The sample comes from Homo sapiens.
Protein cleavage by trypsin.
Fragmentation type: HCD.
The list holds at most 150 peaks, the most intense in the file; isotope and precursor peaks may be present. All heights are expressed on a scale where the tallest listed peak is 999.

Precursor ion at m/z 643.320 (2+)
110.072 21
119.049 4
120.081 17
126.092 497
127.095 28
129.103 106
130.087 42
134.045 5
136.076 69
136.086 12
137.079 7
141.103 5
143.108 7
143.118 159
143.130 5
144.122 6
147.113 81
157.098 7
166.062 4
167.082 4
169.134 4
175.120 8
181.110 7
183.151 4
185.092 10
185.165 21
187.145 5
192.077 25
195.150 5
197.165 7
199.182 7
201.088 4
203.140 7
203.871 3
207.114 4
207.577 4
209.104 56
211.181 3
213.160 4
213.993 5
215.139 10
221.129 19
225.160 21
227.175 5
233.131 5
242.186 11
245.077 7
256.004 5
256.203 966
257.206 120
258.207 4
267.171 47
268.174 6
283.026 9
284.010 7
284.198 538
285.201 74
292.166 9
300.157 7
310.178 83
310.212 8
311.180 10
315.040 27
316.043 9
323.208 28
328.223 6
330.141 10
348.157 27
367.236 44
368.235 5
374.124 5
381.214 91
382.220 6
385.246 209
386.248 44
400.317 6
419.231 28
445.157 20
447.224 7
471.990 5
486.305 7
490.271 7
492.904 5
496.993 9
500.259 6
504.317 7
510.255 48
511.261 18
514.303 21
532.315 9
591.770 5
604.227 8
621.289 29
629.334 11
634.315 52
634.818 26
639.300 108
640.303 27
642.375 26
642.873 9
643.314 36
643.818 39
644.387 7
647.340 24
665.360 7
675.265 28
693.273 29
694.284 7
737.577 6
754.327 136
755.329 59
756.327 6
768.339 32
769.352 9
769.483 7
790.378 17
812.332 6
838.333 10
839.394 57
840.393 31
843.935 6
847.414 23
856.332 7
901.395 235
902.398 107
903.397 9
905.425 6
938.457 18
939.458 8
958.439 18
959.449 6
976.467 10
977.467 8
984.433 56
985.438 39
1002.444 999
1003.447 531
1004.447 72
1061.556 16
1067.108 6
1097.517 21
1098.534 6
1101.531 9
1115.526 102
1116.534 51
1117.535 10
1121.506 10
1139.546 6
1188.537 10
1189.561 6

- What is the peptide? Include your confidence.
  [+42.0106]-KLTFDEEAYK [0.90] / K[+42.0106]LTFDEEAYK [0.05]
Localization is not certain.

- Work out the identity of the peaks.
  1002.444 y_8, 256.203 a_2, 284.198 b_2, 1003.447 y_8 M+1, 901.395 y_7, 385.246 b_3, 143.118 a_1, 754.327 y_6, 257.206 a_2 M+1, 639.300 y_5, 902.398 y_7 M+1, 129.103 y_1-18, 1115.526 y_9, 381.214 y_3, 310.178 y_2, 147.113 y_1, 285.201 b_2 M+1, 1004.447 y_8 M+2, 136.076 imm Y, 755.329 y_6 M+1, 984.433 y_8-18, 634.315 precursor-18^2, 1116.534 y_9 M+1, 510.255 y_4, 267.171 b_2-17, 386.248 b_3 M+1, 367.236 b_3-18, 130.087 y_1-17, 985.438 y_8-18 M+1, 621.289 y_5-18, 640.303 y_5 M+1, 634.818 precursor-18^2 M+1, 647.340 b_5, 514.303 b_4-18, 1097.517 y_9-18, 445.157 internal-DEEA, 511.261 y_4 M+1, 120.081 imm F, 629.334 b_5-18, 311.180 y_2 M+1, 1117.535 y_9 M+2, 215.139 internal-LT, 976.467 b_8, 903.397 y_7 M+2, 292.166 y_2-18, 532.315 b_4, 977.467 b_8 M+1, 137.079 imm Y M+1, 245.077 internal-DE, 504.317 a_4, 756.327 y_6 M+2, 905.425 b_7, 382.220 y_3 M+1, 268.174 b_2-17 M+1, 144.122 a_1 M+1, 187.145 internal-LT-28, 258.207 a_2 M+2, 201.088 internal-EA

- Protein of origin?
  Protein HTATIP2 (HTATIP2, Q9BUP3), residues 54 to 63.

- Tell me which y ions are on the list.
  y1, y2, y3, y4, y5, y6, y7, y8 and y9.